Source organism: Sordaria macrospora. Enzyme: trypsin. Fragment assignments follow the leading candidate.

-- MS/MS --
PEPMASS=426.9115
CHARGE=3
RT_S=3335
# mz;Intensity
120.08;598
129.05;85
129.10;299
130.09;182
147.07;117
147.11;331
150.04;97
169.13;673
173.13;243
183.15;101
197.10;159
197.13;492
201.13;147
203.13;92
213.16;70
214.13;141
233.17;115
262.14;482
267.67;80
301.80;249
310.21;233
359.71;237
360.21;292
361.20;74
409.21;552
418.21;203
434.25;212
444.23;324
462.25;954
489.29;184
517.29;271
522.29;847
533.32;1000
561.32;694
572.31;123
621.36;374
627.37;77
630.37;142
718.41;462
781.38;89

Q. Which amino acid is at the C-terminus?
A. Lysine, symbol K.

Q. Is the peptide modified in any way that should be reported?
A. No reportable modification.

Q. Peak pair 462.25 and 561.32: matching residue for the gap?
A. gap=99.07; residue=valine (V); residue mass=99.07

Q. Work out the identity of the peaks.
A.
m/z 533.32: a5
m/z 462.25: b4
m/z 522.29: y4
m/z 561.32: b5
m/z 169.13: VP-CO internal
m/z 120.08: imm F
m/z 409.21: y3
m/z 197.13: VP internal
m/z 262.14: y2
m/z 718.41: y6
m/z 621.36: y5
m/z 147.11: y1
m/z 444.23: b4-H2O
m/z 129.10: y1-H2O
m/z 359.71: y6++
m/z 310.21: PVL internal
m/z 434.25: a4
m/z 130.09: y1-NH3
m/z 197.10: b2-NH3
m/z 214.13: b2
m/z 572.31: PVLFD internal
m/z 361.20: b3
m/z 213.16: VL internal

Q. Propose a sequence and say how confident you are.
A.
  GRFTVPVLFDK, 99%

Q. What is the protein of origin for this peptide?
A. Glutathione S-transferase omega-like 2 (SMACR_01776, A0A8S9A670), residues 208 to 218.

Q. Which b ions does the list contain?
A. b2, b3, b4 and b5.

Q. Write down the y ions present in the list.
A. y1, y2, y3, y4, y5 and y6.

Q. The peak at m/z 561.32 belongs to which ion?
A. The ion b5 gives the peak at m/z 561.32; it corresponds to the first 5 residues (GRFTV), charge 1+.